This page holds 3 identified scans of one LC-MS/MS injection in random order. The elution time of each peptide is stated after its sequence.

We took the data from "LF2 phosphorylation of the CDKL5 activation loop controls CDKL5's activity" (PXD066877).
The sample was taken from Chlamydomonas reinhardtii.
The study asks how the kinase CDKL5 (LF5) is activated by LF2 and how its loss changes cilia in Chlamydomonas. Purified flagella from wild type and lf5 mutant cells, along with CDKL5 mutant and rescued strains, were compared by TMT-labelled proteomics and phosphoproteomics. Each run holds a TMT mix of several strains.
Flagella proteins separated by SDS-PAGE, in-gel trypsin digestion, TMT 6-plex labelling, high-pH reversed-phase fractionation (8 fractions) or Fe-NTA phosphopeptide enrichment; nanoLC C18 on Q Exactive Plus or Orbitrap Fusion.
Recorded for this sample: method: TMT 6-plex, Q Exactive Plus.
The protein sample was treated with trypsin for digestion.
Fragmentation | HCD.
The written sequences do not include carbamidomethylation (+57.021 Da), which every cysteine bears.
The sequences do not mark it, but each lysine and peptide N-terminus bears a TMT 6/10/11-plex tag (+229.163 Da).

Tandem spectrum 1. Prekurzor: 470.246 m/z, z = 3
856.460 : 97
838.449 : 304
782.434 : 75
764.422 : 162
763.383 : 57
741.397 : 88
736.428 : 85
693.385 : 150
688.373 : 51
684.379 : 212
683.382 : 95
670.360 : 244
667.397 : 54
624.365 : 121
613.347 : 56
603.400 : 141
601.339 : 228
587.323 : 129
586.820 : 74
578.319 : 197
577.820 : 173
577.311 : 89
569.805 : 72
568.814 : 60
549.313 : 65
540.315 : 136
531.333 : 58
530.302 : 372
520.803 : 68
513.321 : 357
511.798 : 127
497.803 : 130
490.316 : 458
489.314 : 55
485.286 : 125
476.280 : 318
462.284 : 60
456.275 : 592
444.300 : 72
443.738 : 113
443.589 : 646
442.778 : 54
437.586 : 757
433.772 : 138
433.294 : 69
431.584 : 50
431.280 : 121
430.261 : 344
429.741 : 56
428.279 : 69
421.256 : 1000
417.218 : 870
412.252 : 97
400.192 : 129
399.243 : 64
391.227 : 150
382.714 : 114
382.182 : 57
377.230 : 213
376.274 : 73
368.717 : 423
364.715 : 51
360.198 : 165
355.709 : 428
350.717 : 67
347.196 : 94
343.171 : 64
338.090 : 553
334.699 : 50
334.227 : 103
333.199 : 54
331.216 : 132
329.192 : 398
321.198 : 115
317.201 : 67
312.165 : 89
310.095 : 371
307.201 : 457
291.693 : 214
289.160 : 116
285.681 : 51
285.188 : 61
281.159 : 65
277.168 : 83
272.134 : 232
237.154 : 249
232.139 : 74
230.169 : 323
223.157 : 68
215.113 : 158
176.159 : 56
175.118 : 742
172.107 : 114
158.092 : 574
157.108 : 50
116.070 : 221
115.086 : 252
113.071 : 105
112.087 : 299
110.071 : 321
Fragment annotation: y(1) +R = 175.118; y(2) +G = 232.139; y(3) +G = 289.160; y(4) +A = 360.198; y(5) +G = 417.218; y(6) +L = 530.302; y(7) +A = 601.339; b(1) +S = 317.201; b(2) 2+ +R = 237.154; b(3) 2+ +P = 285.681; b(4) 2+ +A = 321.198; y(1)-H2O = 157.108; y(1)-NH3 = 158.092; y(2)-NH3 = 215.113; y(3)-NH3 = 272.134; y(4)-NH3 = 343.171; y(5)-NH3 = 400.192; y(8)-H3PO4 = 670.360; y(9)-H3PO4 = 741.397; y(10)-H3PO4 = 838.449; b(2)-NH3 = 456.275; b(3)-NH3 2+ = 277.168; b(4)-NH3 = 624.365; b(5)-H3PO4 2+ = 355.709; b(6)-H3PO4 2+ = 391.227; b(8)-H3PO4 2+ = 476.280; b(9)-H3PO4 2+ = 511.798; b(10)-H3PO4 2+ = 540.315; b(11)-H3PO4 2+ = 568.814; precursor-H3PO4 3+ = 437.586; R-NH3 immonium = 112.087; intact tag = 230.169
ID: SRPAS[+79.9663]ALGAGGR
Confidence: 99%
Other contenders: none in contention
Recorded at 85.6 min

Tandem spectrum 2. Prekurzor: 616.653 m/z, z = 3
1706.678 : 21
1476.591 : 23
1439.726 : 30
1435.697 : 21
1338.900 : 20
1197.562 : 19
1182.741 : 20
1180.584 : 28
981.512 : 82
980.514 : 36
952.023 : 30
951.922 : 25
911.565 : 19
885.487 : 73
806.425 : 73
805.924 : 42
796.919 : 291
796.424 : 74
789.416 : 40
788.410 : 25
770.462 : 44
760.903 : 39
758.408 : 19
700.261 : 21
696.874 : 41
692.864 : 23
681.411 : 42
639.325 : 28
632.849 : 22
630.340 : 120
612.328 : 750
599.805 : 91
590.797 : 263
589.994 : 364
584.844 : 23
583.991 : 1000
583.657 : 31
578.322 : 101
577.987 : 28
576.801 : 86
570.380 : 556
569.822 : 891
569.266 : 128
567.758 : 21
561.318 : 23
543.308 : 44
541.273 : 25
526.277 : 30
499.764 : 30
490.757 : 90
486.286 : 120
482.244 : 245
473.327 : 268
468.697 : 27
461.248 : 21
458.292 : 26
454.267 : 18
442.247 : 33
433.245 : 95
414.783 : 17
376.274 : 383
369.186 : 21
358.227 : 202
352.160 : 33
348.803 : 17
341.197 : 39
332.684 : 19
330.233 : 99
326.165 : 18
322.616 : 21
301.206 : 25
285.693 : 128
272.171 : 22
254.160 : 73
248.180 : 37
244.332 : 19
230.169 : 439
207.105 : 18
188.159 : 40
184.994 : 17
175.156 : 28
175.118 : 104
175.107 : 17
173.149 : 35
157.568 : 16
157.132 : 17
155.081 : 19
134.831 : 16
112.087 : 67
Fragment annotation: y(1) +K = 376.274; y(2) +P = 473.327; y(3) +P = 570.380; y(3) 2+ = 285.693; y(5) +AE = 770.462; y(6) +D = 885.487; y(8) 2+ +PR = 569.822; b(1) +Q = 358.227; b(2) +Q = 486.286; b(3) +G = 543.308; y(4)-H2O = 681.411; y(10)-H3PO4 2+ = 632.849; y(11)-H3PO4 2+ = 696.874; b(3)-NH3 = 526.277; b(4)-H3PO4 = 612.328; b(6)-H3PO4 2+ = 433.245; b(7)-H3PO4 = 980.514; b(7)-H3PO4 2+ = 490.757; b(9)-H3PO4 = 1180.584; b(9)-H3PO4 2+ = 590.797; b(10)-H3PO4 2+ = 639.325; a(1) = 330.233; a(2) = 458.292; precursor-H3PO4 3+ = 583.991; internal-PR = 254.160; internal-PRD = 369.186; internal-PRDAE = 569.266; R-NH3 immonium = 112.087; intact tag = 230.169
ID: QQGS[+79.9663]PRDAEPPK
Confidence: 99%
Other contenders: none in contention
Recorded at 95.0 min

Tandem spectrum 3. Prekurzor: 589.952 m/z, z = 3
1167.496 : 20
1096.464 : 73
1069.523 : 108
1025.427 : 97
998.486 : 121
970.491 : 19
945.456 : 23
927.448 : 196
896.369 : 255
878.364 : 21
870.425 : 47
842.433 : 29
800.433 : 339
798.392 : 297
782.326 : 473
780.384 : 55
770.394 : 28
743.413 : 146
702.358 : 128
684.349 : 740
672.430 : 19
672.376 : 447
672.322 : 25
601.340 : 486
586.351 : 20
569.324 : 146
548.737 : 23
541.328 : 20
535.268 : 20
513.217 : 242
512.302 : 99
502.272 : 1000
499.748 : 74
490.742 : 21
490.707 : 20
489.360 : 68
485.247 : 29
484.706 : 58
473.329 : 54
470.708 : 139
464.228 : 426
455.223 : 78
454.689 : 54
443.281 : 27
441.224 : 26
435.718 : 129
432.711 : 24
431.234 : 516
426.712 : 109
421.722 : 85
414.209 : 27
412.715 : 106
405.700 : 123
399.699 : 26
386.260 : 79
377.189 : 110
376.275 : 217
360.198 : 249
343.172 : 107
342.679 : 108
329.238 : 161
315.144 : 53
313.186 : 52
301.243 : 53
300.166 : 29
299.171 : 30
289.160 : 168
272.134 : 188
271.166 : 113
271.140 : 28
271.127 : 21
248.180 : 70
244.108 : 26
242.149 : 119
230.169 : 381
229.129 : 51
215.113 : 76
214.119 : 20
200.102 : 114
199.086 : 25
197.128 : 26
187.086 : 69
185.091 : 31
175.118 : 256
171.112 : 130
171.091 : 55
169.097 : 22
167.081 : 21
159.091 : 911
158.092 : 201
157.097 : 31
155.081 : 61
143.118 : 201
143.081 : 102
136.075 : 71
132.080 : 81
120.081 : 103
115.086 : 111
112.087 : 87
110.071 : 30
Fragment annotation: y(1) +R = 175.118; y(3) +GG = 289.160; y(4) +A = 360.198; y(5) +A = 431.234; y(6) +A = 502.272; y(7) +V = 601.340; y(8) +A = 672.376; y(9) +A = 743.413; y(10) +G = 800.433; b(1) +V = 329.238; b(2) +G = 386.260; b(3) +G = 443.281; b(6) +S[+79.9663]GD = 782.326; b(8) +WG = 1025.427; b(9) +A = 1096.464; b(10) +A = 1167.496; y(1)-NH3 = 158.092; y(2)-NH3 = 215.113; y(3)-NH3 = 272.134; y(4)-NH3 = 343.172; y(5)-NH3 = 414.209; y(6)-NH3 = 485.247; b(4)-H3PO4 = 512.302; b(5)-H3PO4 = 569.324; b(6)-H3PO4 = 684.349; b(7)-H3PO4 = 870.425; b(8)-H3PO4 = 927.448; b(9)-H3PO4 = 998.486; b(10)-H3PO4 = 1069.523; a(1) = 301.243; internal-AA-CO = 115.086; internal-AA = 143.081; internal-AV-CO = 143.118; internal-AV = 171.112; internal-GAA = 200.102; internal-AAA = 214.119; internal-AAV = 242.149; internal-WG = 244.108; internal-AAAG = 271.140; internal-GAAV = 299.171; internal-AAVA = 313.186; internal-WGA = 315.144; R-NH3 immonium = 112.087; W immonium = 159.091; intact tag = 230.169
ID: VGGS[+79.9663]GDWGAAVAAAGGR
Confidence: 99%
Other contenders: none in contention
Recorded at 193.1 min